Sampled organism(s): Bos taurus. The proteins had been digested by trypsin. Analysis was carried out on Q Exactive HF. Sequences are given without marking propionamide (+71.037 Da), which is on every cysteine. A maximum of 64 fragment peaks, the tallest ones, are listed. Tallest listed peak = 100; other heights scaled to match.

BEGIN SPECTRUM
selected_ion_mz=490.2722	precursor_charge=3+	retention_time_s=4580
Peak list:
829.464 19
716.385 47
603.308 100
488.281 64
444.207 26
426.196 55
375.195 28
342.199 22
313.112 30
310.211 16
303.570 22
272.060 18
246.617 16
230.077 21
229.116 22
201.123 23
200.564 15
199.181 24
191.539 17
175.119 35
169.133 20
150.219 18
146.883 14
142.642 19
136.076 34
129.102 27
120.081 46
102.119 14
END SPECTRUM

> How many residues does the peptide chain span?
It has 13 residues.

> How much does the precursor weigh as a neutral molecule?
1467.795 Da, from (m/z − 1.00728) × 3.

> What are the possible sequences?
NDTIPVLLDIAER
Confidence in the match: very strong, 99%
Alternatives: n/a

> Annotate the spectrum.
175.119 y1, 201.123 internal LD-CO, 229.116 internal LD, 230.077 b2, 310.211 internal IPV, 313.112 b3-H2O, 342.199 internal LLD, 375.195 y3, 426.196 b4-H2O, 444.207 b4, 488.281 y4, 603.308 y5, 716.385 y6, 829.464 y7

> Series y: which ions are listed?
y1, y3, y4, y5, y6 and y7.

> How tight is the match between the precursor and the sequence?
Compared with the calculated m/z (490.2717), the error amounts to +1.0 ppm.

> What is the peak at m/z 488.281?
Peak at m/z 488.281, assigned y4: the last 4 residues (IAER), charge 1+.